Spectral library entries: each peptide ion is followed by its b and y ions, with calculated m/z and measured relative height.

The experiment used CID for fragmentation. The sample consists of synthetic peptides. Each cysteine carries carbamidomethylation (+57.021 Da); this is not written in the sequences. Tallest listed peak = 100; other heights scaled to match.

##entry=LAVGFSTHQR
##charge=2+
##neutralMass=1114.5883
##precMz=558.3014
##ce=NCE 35
175.119, 2 = y1
185.128, 7 = b2
284.197, 2 = b3
303.178, 11 = y2
314.662, 2 = y5(2+)
341.218, 3 = b4
388.196, 6 = y6(2+)
416.707, 25 = y7(2+)
440.236, 14 = y3
466.241, 100 = y8(2+)
471.246, 4 = b9(2+)
488.287, 4 = b5
501.759, 24 = y9(2+)
541.284, 26 = y4
575.319, 1 = b6
628.316, 32 = y5
676.366, 2 = b7
775.385, 17 = y6
813.425, 9 = b8
832.406, 43 = y7
931.474, 16 = y8
941.484, 5 = b9
1002.512, 2 = y9
END

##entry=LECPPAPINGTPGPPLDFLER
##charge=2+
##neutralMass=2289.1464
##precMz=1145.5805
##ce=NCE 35
417.246, 1 = y3
564.314, 18 = y4
570.806, 7 = y10(2+)
668.307, 13 = b6
679.341, 3 = y5
847.449, 1 = y16(2+)
878.444, 6 = b8
889.478, 2 = y7
895.975, 1 = y17(2+)
944.502, 100 = y18(2+)
986.531, 9 = y8
992.487, 6 = b9
1024.517, 28 = y19(2+)
1043.552, 3 = y9
1049.508, 6 = b10
1089.038, 1 = y20(2+)
1140.605, 5 = y10
1241.652, 4 = y11
1298.674, 13 = y12
1304.630, 2 = b13
1412.717, 10 = y13
1611.820, 2 = b16
1622.854, 37 = y15
1693.891, 3 = y16
1726.847, 5 = b17
1790.944, 5 = y17
1873.915, 1 = b18
1887.996, 2 = y18
END

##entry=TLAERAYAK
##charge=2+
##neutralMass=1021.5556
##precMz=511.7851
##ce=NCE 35
147.113, 5 = y1
215.139, 19 = b2
218.150, 11 = y2
286.176, 4 = b3
304.679, 1 = y5(2+)
369.201, 3 = y6(2+)
381.213, 8 = y3
403.214, 6 = b7(2+)
404.719, 36 = y7(2+)
415.219, 7 = b4
438.732, 5 = b8(2+)
452.250, 7 = y4
461.261, 24 = y8(2+)
571.320, 7 = b5
608.352, 19 = y5
642.357, 8 = b6
737.394, 15 = y6
805.420, 37 = b7
808.431, 100 = y7
876.457, 77 = b8
921.515, 2 = y8
END

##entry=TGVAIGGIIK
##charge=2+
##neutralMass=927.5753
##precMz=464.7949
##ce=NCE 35
147.113, 2 = y1
159.076, 7 = b2
258.145, 30 = b3
260.197, 3 = y2
329.182, 21 = b4
385.760, 15 = y8(2+)
414.271, 11 = y9(2+)
430.302, 6 = y4
442.266, 29 = b5
487.324, 58 = y5
499.287, 2 = b6
600.408, 45 = y6
669.393, 4 = b8
671.445, 100 = y7
770.513, 16 = y8
782.477, 8 = b9
827.535, 3 = y9
END

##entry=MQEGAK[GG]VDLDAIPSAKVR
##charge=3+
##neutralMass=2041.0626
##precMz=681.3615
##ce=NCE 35
260.106, 8 = b2
329.206, 20 = y6(2+)
385.748, 3 = y7(2+)
389.149, 7 = b3
402.282, 2 = y3
421.266, 3 = y8(2+)
446.170, 1 = b4
473.319, 5 = y4
478.780, 2 = y9(2+)
487.224, 1 = b8(2+)
517.208, 5 = b5
535.322, 7 = y10(2+)
543.766, 3 = b9(2+)
560.352, 8 = y5
592.835, 7 = y11(2+)
601.280, 4 = b10(2+)
636.798, 17 = b11(2+)
642.370, 12 = y12(2+)
657.404, 100 = y6
693.340, 2 = b12(2+)
741.867, 2 = b13(2+)
759.345, 5 = b6
763.438, 9 = y13(2+)
770.488, 7 = y7
785.383, 2 = b14(2+)
798.957, 7 = y14(2+)
820.901, 3 = b15(2+)
827.468, 23 = y15(2+)
841.525, 7 = y8
858.414, 4 = b7
891.989, 89 = y16(2+)
934.483, 3 = b17(2+)
956.018, 4 = y17(2+)
956.552, 9 = y9
973.441, 4 = b8
1069.636, 2 = y10
1086.525, 1 = b9
1184.663, 1 = y11
1201.552, 2 = b10
1272.589, 4 = b11
1385.673, 4 = b12
END

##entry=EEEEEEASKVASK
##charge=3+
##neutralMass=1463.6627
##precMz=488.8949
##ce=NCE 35
147.113, 5 = y1
202.629, 1 = y4(2+)
234.145, 36 = y2
259.092, 20 = b2
305.182, 100 = y3
345.711, 4 = y7(2+)
388.135, 32 = b3
404.250, 57 = y4
474.753, 8 = y9(2+)
517.178, 15 = b4
531.217, 41 = b9(2+)
532.345, 19 = y5
580.751, 14 = b10(2+)
603.796, 4 = y11(2+)
616.270, 59 = b11(2+)
619.377, 1 = y6
646.220, 20 = b5
659.786, 30 = b12(2+)
668.317, 6 = y12(2+)
775.263, 22 = b6
846.300, 12 = b7
933.332, 2 = b8
1061.427, 3 = b9
END

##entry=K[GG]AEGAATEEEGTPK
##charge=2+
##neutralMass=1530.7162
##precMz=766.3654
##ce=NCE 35
244.166, 14 = y2
314.182, 32 = b2
402.235, 7 = y4
443.225, 38 = b3
500.246, 16 = b4
501.230, 3 = b9(2+)
531.277, 13 = y5
545.257, 3 = y11(2+)
571.283, 24 = b5
594.262, 2 = b11(2+)
609.778, 3 = y12(2+)
642.321, 26 = b6
644.786, 7 = b12(2+)
660.320, 32 = y6
693.313, 6 = b13(2+)
743.368, 32 = b7
789.362, 16 = y7
872.411, 16 = b8
890.410, 48 = y8
961.447, 84 = y9
1001.453, 17 = b9
1032.484, 22 = y10
1089.506, 100 = y11
1130.496, 17 = b10
1187.517, 4 = b11
1218.548, 99 = y12
1288.565, 52 = b12
1289.586, 63 = y13
1385.618, 2 = b13
END

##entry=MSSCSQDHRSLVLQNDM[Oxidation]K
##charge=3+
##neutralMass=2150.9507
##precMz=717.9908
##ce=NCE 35
294.148, 19 = y2
409.175, 2 = y3
466.142, 4 = b4
523.218, 6 = y4
532.276, 4 = y9(2+)
545.214, 10 = b9(2+)
553.174, 8 = b5
588.730, 12 = b10(2+)
610.327, 15 = y10(2+)
645.272, 67 = b11(2+)
651.277, 8 = y5
678.856, 38 = y11(2+)
681.233, 15 = b6
694.806, 21 = b12(2+)
736.370, 8 = y12(2+)
751.348, 13 = b13(2+)
764.361, 17 = y6
796.260, 12 = b7
800.399, 10 = y13(2+)
815.377, 12 = b14(2+)
843.915, 23 = y14(2+)
863.429, 15 = y7
872.399, 6 = b15(2+)
923.930, 13 = y15(2+)
929.912, 100 = b16(2+)
933.319, 8 = b8
967.446, 37 = y16(2+)
976.513, 4 = y8
1003.430, 19 = b17(2+)
1010.962, 29 = y17(2+)
1063.545, 6 = y9
1289.536, 2 = b11
1356.705, 4 = y11
END

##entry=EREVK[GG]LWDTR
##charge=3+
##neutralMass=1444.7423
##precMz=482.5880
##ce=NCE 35
175.119, 1 = y1
276.167, 51 = y2
286.151, 2 = b2
289.140, 5 = y4(2+)
345.682, 9 = y5(2+)
378.704, 18 = b5(2+)
391.194, 31 = y3
415.194, 4 = b3
435.246, 26 = b6(2+)
466.751, 15 = y6(2+)
514.262, 37 = b4
516.285, 3 = y7(2+)
528.285, 26 = b7(2+)
577.273, 100 = y4
585.799, 27 = b8(2+)
636.323, 2 = b9(2+)
658.857, 1 = y9(2+)
690.357, 34 = y5
756.400, 5 = b5
869.484, 4 = b6
END

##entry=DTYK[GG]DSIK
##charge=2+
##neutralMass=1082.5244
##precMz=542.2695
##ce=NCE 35
217.082, 11 = b2
260.197, 3 = y2
347.229, 15 = y3
380.145, 2 = b3
434.232, 100 = y6(2+)
462.256, 41 = y4
484.756, 90 = y7(2+)
622.283, 13 = b4
704.394, 46 = y5
737.310, 10 = b5
824.342, 2 = b6
867.457, 37 = y6
937.426, 16 = b7
END

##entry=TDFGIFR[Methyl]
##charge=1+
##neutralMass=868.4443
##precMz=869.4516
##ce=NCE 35
421.172, 1 = b4
506.309, 2 = y4
534.256, 2 = b5
653.377, 100 = y5
681.324, 2 = b6
END

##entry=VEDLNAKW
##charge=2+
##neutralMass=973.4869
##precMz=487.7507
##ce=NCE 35
205.097, 20 = y1
229.118, 40 = b2
316.182, 2 = y5(2+)
333.192, 11 = y2
344.145, 14 = b3
373.695, 2 = y6(2+)
385.706, 4 = b7(2+)
404.229, 10 = y3
438.217, 3 = y7(2+)
457.229, 12 = b4
518.272, 17 = y4
571.272, 5 = b5
631.356, 13 = y5
642.309, 11 = b6
746.383, 100 = y6
770.404, 26 = b7
875.426, 10 = y7
END

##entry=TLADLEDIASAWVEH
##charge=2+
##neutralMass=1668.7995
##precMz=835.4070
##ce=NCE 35
285.119, 5 = y2
286.176, 2 = b3
384.188, 23 = y3
401.203, 5 = b4
514.287, 9 = b5
570.267, 54 = y4
641.304, 32 = y5
643.330, 11 = b6
728.336, 100 = y6
758.357, 17 = b7
784.883, 2 = y14(2+)
799.373, 100 = y7
871.441, 30 = b8
912.457, 20 = y8
942.478, 35 = b9
1027.484, 43 = y9
1029.510, 13 = b10
1100.547, 14 = b11
1156.527, 40 = y10
1269.611, 17 = y11
1286.626, 18 = b12
1384.638, 10 = y12
1385.695, 9 = b13
1455.675, 11 = y13
1514.737, 2 = b14
END